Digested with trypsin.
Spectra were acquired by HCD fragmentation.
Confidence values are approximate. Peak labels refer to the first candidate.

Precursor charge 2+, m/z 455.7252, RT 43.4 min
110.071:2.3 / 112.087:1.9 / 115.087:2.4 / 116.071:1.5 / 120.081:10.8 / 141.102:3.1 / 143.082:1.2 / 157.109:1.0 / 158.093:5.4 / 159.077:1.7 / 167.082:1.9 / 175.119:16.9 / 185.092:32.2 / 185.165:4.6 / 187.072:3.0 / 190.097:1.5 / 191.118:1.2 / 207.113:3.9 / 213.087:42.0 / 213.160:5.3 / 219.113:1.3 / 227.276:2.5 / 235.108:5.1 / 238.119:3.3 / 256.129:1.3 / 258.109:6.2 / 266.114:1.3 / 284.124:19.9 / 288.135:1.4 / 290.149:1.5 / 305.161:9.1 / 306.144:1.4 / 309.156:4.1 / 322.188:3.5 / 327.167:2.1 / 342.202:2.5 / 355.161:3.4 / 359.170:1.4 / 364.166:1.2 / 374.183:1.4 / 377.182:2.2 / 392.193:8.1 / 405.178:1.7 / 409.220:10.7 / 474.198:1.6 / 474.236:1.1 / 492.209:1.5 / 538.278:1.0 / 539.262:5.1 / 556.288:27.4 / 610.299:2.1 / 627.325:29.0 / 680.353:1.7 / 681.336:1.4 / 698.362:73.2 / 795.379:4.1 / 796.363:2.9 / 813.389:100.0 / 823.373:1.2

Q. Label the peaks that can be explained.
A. 175.119 -> y1+; 322.188 -> y2+; 409.220 -> y3+; 556.288 -> y4+; 627.325 -> y5+; 698.362 -> y6+; 813.389 -> y7+; 213.087 -> b2+; 284.124 -> b3+; 355.161 -> b4+; 157.109 -> y1-H2O+; 158.093 -> y1-NH3+; 305.161 -> y2-NH3+; 392.193 -> y3-NH3+; 538.278 -> y4-H2O+; 539.262 -> y4-NH3+; 610.299 -> y5-NH3+; 680.353 -> y6-H2O+; 681.336 -> y6-NH3+; 795.379 -> y7-H2O+; 796.363 -> y7-NH3+; 266.114 -> b3-H2O+; 185.092 -> a2+; 256.129 -> a3+; 327.167 -> a4+; 115.087 -> int AA-CO; 143.082 -> int AA; 159.077 -> int DA-CO; 187.072 -> int DA; 191.118 -> int AF-CO; 207.113 -> int FS-CO; 219.113 -> int AF; 235.108 -> int FS; 258.109 -> int DAA; 288.135 -> int AFS-H2O; 290.149 -> int AAF; 306.144 -> int AFS; 377.182 -> int AAFS; 405.178 -> int DAAF; 112.087 -> R-NH3 immonium; 120.081 -> F immonium

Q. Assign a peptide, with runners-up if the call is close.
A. PDAAFSFR
Estimated confidence: secure
Other contenders: -

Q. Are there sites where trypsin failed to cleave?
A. Missed cleavages: none.

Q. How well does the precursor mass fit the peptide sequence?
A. The mass error is +1.5 ppm, as the calculated m/z is 455.7245.

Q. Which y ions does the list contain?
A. y1, y2, y3, y4, y5, y6 and y7.

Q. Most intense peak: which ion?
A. You are looking at y7+ at m/z 813.389, which corresponds to the last 7 residues (DAAFSFR), charge 1+.